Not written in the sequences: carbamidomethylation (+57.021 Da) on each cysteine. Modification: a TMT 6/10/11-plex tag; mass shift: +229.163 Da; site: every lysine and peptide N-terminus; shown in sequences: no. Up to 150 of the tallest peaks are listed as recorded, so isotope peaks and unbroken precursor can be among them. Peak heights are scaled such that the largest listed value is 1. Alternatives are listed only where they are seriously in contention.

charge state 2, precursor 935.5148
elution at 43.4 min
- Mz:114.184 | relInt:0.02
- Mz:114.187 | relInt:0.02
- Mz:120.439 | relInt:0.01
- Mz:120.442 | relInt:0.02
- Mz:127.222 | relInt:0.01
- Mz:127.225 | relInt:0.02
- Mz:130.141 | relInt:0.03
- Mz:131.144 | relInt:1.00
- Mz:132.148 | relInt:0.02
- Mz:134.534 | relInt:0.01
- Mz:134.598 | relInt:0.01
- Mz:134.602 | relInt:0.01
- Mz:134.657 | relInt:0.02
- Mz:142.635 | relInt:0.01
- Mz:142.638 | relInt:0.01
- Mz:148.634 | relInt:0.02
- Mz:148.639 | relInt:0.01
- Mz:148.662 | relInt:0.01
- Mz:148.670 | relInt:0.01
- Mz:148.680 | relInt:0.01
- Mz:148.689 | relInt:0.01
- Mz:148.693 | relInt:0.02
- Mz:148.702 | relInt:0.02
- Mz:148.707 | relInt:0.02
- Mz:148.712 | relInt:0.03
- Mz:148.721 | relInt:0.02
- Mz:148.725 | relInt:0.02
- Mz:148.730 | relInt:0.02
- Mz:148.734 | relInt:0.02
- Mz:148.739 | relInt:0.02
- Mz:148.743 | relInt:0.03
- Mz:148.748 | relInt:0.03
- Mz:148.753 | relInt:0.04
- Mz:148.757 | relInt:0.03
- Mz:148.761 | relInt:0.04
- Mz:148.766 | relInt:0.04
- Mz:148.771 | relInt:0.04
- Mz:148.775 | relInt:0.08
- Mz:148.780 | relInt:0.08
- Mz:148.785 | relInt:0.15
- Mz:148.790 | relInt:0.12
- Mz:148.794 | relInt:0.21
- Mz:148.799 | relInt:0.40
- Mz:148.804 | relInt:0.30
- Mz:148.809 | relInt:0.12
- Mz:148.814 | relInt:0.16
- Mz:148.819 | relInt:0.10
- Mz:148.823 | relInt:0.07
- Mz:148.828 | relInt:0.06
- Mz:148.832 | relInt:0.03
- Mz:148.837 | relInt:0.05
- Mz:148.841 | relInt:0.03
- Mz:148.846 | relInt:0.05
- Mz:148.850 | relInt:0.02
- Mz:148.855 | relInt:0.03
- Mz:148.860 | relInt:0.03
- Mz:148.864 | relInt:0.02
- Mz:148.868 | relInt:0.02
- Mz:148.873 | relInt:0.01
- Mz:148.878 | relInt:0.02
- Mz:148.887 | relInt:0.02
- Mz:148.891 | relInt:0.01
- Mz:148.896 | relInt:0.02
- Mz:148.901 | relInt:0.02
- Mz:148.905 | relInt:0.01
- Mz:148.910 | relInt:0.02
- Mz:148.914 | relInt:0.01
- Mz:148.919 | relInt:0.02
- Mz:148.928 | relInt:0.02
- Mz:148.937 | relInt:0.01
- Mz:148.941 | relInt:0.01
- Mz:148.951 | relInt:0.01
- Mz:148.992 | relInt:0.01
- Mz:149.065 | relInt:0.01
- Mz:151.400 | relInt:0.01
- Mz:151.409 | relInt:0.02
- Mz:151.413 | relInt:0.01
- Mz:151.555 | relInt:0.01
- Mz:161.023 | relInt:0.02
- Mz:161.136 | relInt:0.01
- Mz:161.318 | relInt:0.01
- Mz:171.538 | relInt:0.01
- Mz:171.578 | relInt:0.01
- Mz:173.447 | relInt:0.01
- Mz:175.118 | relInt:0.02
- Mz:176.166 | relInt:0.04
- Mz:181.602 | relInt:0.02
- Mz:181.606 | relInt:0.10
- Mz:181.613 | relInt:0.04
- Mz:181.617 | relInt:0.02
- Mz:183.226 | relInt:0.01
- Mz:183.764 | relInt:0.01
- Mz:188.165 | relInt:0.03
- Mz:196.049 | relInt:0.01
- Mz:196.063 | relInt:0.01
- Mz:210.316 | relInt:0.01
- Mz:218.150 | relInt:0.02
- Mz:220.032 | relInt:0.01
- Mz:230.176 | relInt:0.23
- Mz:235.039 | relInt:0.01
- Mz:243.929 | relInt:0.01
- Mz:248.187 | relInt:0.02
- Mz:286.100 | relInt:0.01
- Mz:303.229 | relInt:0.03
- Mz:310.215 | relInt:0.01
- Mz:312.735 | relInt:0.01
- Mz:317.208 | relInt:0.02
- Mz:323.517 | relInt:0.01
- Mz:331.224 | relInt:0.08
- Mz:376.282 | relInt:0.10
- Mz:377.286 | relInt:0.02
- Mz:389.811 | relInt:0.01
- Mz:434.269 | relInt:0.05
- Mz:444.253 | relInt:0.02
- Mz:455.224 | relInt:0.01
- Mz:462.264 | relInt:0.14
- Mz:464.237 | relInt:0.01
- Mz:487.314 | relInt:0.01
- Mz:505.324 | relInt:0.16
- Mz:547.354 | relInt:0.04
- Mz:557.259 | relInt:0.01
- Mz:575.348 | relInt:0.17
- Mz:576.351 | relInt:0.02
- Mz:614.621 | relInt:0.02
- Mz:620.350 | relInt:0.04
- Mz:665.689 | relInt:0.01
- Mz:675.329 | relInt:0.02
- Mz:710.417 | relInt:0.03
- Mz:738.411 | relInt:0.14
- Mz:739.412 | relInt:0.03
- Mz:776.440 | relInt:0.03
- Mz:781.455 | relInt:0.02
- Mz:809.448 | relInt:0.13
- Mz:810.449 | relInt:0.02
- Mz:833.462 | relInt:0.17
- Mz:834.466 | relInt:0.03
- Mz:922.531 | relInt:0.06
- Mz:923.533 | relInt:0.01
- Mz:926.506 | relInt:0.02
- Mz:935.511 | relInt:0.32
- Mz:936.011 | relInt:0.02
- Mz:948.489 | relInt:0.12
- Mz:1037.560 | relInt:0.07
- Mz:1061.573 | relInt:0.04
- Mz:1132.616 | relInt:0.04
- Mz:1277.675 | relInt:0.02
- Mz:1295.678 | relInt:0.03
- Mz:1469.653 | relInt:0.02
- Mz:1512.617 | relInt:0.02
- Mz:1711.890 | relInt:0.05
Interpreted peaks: y1 at 376.28, y2 at 505.32, y3 at 620.35, y5 at 776.44, y6 at 833.46, y7 at 948.49, y8 at 1061.57, y9 at 1132.62, y10 at 1295.68, b1 at 331.22, b2 at 462.26, b3 at 575.35, b4 at 738.41, b5 at 809.45, b6 at 922.53, b7 at 1037.56, y2-18 at 487.31, y10-18 at 1277.68, b2-18 at 444.25, a1 at 303.23, a2 at 434.27, a3 at 547.35, a4 at 710.42, a5 at 781.46, prec-18(2+) at 926.51, prec(2+) at 935.51, tag reporter at 130.14, tag reporter at 131.14, tag reporter isotope at 132.15, y1 isotope at 377.29, b3 isotope at 576.35, b4 isotope at 739.41, b5 isotope at 810.45, y6 isotope at 834.47, b6 isotope at 923.53, prec(2+) isotope at 936.01
Top candidate: TMLYAIN(deam)GGVDEK
Match confidence: high, 99%
PTMs: deamidation on N7
Precursor error: +10.2 ppm
Bonds covered: 11 of 12
Protein: Formate acetyltransferase 1 (pflB, P09373)
Location: 442-454
Species: Escherichia coli
Measured neutral mass: 1869.015 Da
Stretches of unproven order: G9-V10

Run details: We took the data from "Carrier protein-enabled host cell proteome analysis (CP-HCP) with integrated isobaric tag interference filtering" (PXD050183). The sample material stems from Escherichia coli. Sample conditions: strain: DH5-alpha; material: cell lysate digest; medium: LB broth. The proteins underwent trypsin digestion. Fragmentation: HCD; instrument: Orbitrap Fusion.